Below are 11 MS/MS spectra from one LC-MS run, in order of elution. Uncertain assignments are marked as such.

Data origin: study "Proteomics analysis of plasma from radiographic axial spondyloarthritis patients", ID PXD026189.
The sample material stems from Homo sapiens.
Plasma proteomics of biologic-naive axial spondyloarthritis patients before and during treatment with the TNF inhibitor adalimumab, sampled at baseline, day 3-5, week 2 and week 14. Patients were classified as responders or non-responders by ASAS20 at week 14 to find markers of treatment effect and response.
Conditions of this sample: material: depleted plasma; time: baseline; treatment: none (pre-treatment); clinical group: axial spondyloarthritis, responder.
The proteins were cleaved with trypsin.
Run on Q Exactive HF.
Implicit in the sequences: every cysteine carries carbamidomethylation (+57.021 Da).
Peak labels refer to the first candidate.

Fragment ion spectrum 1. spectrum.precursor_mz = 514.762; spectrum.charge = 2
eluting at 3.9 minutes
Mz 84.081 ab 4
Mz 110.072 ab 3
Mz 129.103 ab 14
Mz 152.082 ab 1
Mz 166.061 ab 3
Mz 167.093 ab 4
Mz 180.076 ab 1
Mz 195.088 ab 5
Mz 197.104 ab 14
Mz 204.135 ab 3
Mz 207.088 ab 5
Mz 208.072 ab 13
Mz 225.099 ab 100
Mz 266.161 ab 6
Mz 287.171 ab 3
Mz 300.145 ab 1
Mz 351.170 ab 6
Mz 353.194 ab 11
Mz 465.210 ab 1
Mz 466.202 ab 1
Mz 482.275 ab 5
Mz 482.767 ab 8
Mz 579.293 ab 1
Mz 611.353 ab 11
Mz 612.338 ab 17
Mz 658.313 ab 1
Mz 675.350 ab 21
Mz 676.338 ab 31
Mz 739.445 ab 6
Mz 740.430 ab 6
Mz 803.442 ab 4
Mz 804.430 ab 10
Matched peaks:
y2: 204.135
y3: 351.170
y4: 466.202
y6: 676.338
y7: 804.430
b2: 225.099
b3: 353.194
y1-H2O: 129.103
y3-CH4SO: 287.171
y6-CH4SO: 612.338
y7-CH4SO: 740.430
b2-H2O: 207.088
a2: 197.104
p-CH4SO^2+: 482.767
int(HK): 266.161
imm(K-NH3): 84.081
imm(H): 110.072
Match: SHKPLN[Deamidated]M[Oxidation]GK [95%]

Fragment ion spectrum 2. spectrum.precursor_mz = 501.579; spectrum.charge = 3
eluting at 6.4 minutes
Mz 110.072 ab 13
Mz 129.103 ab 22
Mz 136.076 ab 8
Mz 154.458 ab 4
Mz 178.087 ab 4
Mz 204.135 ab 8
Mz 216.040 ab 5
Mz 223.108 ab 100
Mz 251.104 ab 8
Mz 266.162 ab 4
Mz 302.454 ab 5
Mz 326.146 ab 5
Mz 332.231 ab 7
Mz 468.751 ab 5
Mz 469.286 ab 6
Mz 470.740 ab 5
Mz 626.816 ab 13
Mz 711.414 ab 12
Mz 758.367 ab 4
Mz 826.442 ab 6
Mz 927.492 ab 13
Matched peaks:
y2: 204.135
y3: 332.231
y4: 469.286
y6: 711.414
y7: 826.442
y8: 927.492
y11^2+: 626.816
b2: 251.104
y1-H2O: 129.103
a2: 223.108
int(HK): 266.162
int(TSH): 326.146
imm(H): 110.072
imm(Y): 136.076
Match: SYTSHTN[Deamidated]EIHKGK [98%]

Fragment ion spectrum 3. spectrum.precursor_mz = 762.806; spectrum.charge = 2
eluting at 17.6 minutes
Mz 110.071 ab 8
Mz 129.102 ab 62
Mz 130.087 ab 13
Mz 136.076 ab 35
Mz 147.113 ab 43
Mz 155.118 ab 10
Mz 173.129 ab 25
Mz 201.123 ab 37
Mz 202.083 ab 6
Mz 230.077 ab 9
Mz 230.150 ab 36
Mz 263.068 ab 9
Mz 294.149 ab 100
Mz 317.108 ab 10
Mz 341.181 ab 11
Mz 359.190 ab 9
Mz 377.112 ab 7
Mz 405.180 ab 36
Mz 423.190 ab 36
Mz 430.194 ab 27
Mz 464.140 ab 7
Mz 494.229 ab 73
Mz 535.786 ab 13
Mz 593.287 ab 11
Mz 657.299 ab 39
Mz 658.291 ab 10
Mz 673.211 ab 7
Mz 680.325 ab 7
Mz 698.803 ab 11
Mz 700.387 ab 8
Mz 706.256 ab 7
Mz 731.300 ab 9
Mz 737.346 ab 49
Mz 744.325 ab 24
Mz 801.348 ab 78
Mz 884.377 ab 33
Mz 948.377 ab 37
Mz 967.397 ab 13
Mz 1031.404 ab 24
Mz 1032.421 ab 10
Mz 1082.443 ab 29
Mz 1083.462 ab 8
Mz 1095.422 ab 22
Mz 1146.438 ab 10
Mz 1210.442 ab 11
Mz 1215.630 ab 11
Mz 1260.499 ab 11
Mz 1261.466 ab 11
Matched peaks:
y1: 147.113
y2: 294.149
y3: 423.190
y4: 494.229
y5: 657.299
y6: 744.325
y7: 801.348
y9: 1095.422
y10: 1210.442
y12^2+: 706.256
b2: 201.123
b4: 430.194
y1-H2O: 129.102
y1-NH3: 130.087
y2-CH4SO: 230.150
y3-CH4SO: 359.190
y3-H2O: 405.180
y6-CH4SO: 680.325
y7-CH4SO: 737.346
a2: 173.129
int(SN): 202.083
int(ND): 230.077
int(SND): 317.108
imm(Y): 136.076
Match: LSNDMM[Dioxidation]GSYAEM[Oxidation]K [60%] or LSNDM[Dioxidation]MGSYAEM[Oxidation]K [30%]
The doubt is over which residue is modified.

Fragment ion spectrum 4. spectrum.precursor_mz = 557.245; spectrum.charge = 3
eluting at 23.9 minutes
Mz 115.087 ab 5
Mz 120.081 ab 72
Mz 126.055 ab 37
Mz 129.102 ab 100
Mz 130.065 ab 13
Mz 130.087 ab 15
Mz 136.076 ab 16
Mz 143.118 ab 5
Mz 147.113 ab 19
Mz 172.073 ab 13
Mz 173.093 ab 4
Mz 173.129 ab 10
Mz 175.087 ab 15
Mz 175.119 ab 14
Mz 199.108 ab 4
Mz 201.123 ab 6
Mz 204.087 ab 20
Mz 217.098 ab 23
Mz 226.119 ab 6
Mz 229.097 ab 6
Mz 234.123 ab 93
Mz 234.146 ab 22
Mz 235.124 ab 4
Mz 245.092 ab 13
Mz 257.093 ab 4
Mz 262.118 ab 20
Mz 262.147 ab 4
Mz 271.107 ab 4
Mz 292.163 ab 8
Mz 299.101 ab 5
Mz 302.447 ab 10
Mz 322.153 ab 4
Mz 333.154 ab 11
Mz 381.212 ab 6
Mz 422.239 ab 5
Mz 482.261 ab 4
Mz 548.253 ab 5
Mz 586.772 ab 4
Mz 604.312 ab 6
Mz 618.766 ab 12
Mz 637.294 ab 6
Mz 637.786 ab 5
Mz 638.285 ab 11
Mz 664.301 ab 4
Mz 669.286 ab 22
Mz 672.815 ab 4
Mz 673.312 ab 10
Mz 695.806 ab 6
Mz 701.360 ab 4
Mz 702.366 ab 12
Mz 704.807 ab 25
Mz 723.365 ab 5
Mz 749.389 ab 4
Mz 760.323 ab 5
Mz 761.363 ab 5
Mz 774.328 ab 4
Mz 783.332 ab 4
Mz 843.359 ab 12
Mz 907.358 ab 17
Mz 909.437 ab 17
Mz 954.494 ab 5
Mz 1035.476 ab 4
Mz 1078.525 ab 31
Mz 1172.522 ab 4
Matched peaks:
y1: 147.113
y2: 234.146
y3: 381.212
y4: 482.261
y6: 760.323
y7: 907.358
y10^2+: 618.766
y11^2+: 669.286
y12^2+: 704.807
b2: 262.118
b3: 333.154
y1-H2O: 129.102
y1-NH3: 130.087
y7-CH4SO: 843.359
y10-CH4SO: 1172.522
y11-CH4SO^2+: 637.294
y12-H2O^2+: 695.806
b2-NH3: 245.092
a2: 234.123
int(AT): 173.093
imm(F): 120.081
a2 isotope: 235.124
Match: NFATSNKM[Oxidation]DM[Dioxidation]TFSK [90%]

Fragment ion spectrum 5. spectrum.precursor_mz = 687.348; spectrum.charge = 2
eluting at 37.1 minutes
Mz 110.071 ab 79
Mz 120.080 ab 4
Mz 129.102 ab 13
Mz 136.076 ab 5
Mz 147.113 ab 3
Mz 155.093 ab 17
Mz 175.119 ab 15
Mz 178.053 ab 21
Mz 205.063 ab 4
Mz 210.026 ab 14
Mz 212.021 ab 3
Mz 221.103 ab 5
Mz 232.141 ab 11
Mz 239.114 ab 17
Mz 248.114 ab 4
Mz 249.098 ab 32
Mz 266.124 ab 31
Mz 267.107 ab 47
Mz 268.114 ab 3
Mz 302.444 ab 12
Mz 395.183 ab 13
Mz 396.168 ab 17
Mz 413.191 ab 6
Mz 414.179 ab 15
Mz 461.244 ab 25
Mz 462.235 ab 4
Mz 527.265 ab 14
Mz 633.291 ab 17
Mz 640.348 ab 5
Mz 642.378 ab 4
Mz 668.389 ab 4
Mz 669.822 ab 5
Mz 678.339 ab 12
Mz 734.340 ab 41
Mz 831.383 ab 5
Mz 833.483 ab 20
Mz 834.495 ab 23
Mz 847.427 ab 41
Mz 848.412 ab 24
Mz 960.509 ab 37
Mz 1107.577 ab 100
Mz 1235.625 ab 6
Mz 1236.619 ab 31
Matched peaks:
y1: 175.119
y2: 232.141
y4: 461.244
y6: 633.291
y7: 734.340
y8: 847.427
y9: 960.509
y10: 1107.577
y11: 1236.619
b2: 267.107
b3: 414.179
b4: 527.265
b5: 640.348
b2-H2O: 249.098
b3-H2O: 396.168
a2: 239.114
p-H2O^2+: 678.339
imm(H): 110.071
imm(F): 120.080
Match: HQ[Deamidated]FLLTGDTQGR [90%] or HQFLLTGDTQGR picked at isotope +1 [5%]
Deamidation and a 13C precursor both add about 1 Da.

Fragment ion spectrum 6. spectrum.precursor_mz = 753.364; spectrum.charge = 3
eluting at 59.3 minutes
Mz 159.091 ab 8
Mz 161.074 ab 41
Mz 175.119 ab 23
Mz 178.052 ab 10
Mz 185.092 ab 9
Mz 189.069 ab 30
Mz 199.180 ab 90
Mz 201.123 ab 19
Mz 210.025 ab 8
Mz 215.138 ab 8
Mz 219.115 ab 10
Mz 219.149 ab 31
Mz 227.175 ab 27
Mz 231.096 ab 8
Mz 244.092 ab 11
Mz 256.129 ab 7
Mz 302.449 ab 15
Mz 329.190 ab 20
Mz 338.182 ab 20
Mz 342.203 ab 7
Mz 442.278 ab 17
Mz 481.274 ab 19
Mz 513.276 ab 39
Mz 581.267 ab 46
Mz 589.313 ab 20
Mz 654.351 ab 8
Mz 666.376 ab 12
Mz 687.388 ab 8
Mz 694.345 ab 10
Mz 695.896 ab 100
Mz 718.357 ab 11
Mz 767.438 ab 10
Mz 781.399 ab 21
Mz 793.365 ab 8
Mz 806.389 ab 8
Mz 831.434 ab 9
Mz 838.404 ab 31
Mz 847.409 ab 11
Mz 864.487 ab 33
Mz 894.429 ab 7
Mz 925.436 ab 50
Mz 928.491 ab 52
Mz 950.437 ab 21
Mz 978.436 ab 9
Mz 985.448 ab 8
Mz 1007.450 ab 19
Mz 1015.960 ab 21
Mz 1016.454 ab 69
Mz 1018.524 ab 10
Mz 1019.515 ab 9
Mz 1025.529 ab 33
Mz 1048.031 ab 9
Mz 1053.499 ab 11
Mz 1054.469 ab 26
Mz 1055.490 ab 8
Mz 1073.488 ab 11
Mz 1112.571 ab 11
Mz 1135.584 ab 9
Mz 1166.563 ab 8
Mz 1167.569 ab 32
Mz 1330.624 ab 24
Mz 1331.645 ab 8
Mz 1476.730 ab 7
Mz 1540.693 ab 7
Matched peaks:
y1: 175.119
y2: 338.182
y5: 581.267
y6: 694.345
y8: 838.404
y9: 925.436
y10: 1054.469
y11: 1167.569
y12: 1330.624
y18^2+: 1016.454
b2: 227.175
b3: 342.203
y18-H2O^2+: 1007.450
a2: 199.180
int(SL): 201.123
int(DQ): 244.092
Match: LIDQYGTHYLQ[Deamidated]SGSLGGEYR [95%]

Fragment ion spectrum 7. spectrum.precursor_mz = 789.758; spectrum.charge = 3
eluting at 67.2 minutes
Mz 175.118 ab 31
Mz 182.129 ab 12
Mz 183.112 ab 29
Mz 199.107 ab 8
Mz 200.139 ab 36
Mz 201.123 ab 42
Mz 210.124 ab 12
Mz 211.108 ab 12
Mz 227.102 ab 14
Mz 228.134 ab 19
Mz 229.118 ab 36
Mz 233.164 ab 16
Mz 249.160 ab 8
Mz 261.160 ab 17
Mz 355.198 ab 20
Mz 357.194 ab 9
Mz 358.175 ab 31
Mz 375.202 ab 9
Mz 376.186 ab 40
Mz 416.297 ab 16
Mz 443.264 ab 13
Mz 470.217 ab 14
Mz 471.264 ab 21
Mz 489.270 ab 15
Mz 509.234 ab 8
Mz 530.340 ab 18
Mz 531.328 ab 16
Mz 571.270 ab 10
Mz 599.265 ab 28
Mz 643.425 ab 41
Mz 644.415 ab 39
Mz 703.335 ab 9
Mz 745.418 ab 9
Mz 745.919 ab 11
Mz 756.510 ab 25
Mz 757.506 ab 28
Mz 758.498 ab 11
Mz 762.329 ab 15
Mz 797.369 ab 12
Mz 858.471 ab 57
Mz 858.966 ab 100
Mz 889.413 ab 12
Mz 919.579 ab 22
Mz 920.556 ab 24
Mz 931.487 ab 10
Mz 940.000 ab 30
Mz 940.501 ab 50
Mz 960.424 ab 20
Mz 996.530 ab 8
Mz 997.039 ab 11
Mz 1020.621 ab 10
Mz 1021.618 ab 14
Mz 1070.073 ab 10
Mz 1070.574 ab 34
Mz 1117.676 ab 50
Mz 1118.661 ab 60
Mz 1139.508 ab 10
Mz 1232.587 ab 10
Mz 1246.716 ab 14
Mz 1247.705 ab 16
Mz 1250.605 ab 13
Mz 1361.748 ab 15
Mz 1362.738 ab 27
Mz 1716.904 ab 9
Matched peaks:
y1: 175.118
y3: 416.297
y4: 531.328
y5: 644.415
y6: 757.506
y7: 920.556
y8: 1021.618
y9: 1118.661
y10: 1247.705
y11: 1362.738
y12^2+: 745.919
y14: 1716.904
y14^2+: 858.966
y15^2+: 940.501
y16^2+: 997.039
y17^2+: 1070.574
b2: 228.134
b3: 375.202
y15-H2O^2+: 931.487
b2-H2O: 210.124
b2-NH3: 211.108
b3-H2O: 357.194
b3-NH3: 358.175
b4-NH3: 471.264
b10-NH3: 1232.587
b13-NH3^2+: 797.369
a2: 200.139
int(PT): 199.107
int(LN[Deamidated]-CO): 201.123
int(PE): 227.102
int(LN[Deamidated]): 229.118
int(FL-CO): 233.164
int(FL): 261.160
int(PEK): 355.198
Match: QVFLYPEKDEPTYILN[Deamidated]IKR [25%] or Q[Deamidated]VFLYPEKDEPTYILNIKR [10%]
The doubt is over which residue is modified.

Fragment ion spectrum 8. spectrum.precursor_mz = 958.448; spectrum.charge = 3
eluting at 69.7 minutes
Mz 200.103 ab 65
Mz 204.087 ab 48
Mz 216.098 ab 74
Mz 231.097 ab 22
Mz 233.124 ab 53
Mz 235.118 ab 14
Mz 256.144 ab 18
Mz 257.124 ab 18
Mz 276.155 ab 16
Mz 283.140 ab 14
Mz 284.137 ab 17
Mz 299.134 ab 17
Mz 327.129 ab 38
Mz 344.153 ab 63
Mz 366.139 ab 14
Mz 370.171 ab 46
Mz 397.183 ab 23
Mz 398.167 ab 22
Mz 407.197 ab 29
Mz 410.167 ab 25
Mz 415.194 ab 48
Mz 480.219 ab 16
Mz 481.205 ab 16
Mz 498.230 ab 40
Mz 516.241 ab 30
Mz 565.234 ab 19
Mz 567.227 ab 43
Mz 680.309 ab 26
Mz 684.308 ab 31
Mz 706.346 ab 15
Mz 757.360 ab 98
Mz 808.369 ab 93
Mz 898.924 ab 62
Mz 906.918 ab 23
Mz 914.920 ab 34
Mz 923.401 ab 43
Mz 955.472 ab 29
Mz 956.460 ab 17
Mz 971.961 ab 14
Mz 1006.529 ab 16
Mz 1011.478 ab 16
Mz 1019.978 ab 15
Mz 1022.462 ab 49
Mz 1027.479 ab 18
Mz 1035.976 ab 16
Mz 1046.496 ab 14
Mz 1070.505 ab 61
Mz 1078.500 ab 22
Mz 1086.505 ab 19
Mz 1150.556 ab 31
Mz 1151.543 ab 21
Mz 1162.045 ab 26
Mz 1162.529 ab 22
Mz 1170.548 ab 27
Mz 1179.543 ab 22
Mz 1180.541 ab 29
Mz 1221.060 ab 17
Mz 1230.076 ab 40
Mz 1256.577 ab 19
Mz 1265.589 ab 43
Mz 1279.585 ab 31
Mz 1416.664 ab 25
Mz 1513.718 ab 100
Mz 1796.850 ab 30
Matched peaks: nothing assigned
Match: none found

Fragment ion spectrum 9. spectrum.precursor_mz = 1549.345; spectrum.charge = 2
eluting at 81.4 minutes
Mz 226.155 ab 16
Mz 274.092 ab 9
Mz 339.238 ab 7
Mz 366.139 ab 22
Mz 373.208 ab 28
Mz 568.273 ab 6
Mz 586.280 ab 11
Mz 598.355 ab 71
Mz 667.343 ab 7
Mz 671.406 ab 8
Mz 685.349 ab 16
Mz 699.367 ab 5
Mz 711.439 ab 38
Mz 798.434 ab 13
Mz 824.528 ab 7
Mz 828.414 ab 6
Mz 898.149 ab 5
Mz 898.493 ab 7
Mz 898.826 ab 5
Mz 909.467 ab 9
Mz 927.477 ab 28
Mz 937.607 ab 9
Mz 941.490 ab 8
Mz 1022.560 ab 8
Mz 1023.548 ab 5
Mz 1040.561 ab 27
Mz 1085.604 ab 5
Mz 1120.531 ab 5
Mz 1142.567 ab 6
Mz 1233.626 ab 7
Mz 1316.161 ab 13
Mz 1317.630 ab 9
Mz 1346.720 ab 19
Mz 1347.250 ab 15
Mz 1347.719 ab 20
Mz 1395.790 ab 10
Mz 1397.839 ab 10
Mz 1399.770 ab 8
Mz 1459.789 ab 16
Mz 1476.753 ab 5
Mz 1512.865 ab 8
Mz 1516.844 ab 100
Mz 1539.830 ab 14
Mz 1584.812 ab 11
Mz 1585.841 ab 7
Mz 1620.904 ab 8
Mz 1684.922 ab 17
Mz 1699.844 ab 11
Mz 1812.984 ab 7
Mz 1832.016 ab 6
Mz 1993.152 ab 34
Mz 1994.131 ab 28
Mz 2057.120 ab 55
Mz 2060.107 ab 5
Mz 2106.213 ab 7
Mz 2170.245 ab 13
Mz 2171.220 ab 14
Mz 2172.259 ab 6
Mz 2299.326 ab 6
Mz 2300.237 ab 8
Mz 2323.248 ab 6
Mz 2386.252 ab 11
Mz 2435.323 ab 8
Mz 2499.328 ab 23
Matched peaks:
y3: 373.208
y5: 598.355
y6: 711.439
y7: 824.528
y8: 937.607
y12: 1397.839
y13: 1512.865
y15: 1684.922
y18: 2057.120
y19^2+: 1085.604
b6: 586.280
b7: 685.349
b8: 798.434
b9: 927.477
b10: 1040.561
b15: 1584.812
b16: 1699.844
b22: 2386.252
b23: 2499.328
y16-NH3^2+: 898.493
y19-CH4SO: 2106.213
b6-H2O: 568.273
b7-H2O: 667.343
b9-H2O: 909.467
b10-H2O: 1022.560
b23-CH4SO: 2435.323
p-CH4SO^2+: 1516.844
p-H2O^2+: 1539.830
int(PK): 226.155
int(LPK): 339.238
Match: VAEGTQVLELPFKGDDITM[Oxidation]VLILPKPEK picked at isotope +1 [99%]

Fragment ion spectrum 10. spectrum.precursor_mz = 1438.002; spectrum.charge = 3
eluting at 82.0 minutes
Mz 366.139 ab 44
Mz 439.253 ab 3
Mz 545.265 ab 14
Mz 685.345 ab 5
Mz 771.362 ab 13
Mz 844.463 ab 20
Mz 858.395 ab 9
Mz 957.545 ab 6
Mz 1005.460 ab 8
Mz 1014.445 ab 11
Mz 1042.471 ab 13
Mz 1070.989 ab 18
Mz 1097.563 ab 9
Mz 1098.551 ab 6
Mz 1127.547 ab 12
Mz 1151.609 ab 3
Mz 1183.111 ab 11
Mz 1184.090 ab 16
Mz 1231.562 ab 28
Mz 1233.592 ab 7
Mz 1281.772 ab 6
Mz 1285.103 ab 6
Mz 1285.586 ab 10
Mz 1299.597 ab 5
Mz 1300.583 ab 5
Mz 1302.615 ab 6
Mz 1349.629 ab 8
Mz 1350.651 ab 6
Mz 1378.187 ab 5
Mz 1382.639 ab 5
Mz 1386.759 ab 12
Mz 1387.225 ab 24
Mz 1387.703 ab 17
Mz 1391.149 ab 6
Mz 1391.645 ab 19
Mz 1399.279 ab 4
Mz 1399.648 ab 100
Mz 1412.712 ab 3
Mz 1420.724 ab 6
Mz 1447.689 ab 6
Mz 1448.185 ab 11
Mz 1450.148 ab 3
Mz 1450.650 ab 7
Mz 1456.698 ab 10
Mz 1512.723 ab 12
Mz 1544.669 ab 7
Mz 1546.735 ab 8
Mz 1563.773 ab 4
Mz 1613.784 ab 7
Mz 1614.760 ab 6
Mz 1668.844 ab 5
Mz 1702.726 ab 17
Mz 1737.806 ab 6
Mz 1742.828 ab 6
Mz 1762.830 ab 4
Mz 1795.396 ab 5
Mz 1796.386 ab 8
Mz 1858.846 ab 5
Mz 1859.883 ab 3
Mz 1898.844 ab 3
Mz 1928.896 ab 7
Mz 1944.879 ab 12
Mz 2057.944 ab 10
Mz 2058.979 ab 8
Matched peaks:
y5: 545.265
y7: 771.362
y8: 858.395
y9: 1005.460
y11: 1231.562
y12: 1302.615
y13: 1399.648
y14: 1512.723
y15: 1613.784
y16: 1742.828
y18: 1944.879
y19: 2057.944
b5: 685.345
b8: 1042.471
b10: 1285.586
b13: 1544.669
b15: 1702.726
b17: 1898.844
b18^2+: 1014.445
b19^2+: 1070.989
b20^2+: 1127.547
b21^2+: 1184.090
b23^2+: 1285.103
b24^2+: 1349.629
b26^2+: 1456.698
y13-NH3: 1382.639
b25-H2O^2+: 1391.149
b25-NH3^2+: 1391.645
b26-H2O^2+: 1447.689
b26-NH3^2+: 1448.185
int(PVEL): 439.253
Match: YRLHDN[Deamidated]QNGWSGDSAPVELILSDETLPAPEFSPEPESGR picked at isotope +1 [70%] or YRLHDNQ[Deamidated]NGWSGDSAPVELILSDETLPAPEFSPEPESGR picked at isotope +1 [20%]

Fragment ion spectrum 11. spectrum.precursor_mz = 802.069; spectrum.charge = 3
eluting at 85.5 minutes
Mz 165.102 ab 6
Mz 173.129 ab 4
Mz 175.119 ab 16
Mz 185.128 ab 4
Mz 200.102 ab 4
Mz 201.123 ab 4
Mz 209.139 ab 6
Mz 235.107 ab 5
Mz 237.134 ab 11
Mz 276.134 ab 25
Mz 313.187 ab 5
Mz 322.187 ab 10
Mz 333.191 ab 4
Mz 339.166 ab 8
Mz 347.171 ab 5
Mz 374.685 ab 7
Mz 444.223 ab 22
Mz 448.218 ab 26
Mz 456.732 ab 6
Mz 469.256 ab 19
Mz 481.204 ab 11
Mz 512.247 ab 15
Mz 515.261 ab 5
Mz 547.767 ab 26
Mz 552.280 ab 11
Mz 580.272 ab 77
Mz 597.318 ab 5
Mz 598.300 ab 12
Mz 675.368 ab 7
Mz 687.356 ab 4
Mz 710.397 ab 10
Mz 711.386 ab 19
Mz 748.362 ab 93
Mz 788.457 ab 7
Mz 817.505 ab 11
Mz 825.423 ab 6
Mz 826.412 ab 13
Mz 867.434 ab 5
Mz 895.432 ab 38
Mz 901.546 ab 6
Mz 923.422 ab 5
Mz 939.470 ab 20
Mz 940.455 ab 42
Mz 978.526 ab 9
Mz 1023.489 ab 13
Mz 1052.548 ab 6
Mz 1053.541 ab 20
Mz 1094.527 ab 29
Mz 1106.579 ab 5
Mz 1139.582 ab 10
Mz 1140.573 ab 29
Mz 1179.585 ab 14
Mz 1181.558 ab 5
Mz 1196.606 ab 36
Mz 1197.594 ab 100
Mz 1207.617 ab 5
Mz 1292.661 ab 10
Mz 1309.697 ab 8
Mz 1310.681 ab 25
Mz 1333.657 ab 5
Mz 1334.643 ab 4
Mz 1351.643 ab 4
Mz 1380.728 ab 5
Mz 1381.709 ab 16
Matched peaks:
y1: 175.119
y2: 322.187
y3: 469.256
y4: 598.300
y5: 711.386
y6: 826.412
y7: 940.455
y8: 1053.541
y9: 1140.573
y10: 1197.594
y11: 1310.681
y12: 1381.709
b2: 237.134
b4: 481.204
b5: 580.272
b6^2+: 339.166
b7: 748.362
b7^2+: 374.685
b8: 895.432
b8^2+: 448.218
b9: 1023.489
b9^2+: 512.247
b10: 1094.527
b10^2+: 547.767
b11: 1207.617
y7-NH3: 923.422
y10-H2O: 1179.585
y11-H2O: 1292.661
b13-H2O: 1333.657
b13-NH3: 1334.643
a2: 209.139
a5: 552.280
a8: 867.434
int(SL-CO): 173.129
int(AL): 185.128
int(QA): 200.102
int(SL): 201.123
int(FQ): 276.134
int(QAL): 313.187
int(AFQ): 347.171
int(PAFQ): 444.223
int(PAFQA): 515.261
Match: HVEDVPAFQALGSLNDLQ[Deamidated]FFR [90%]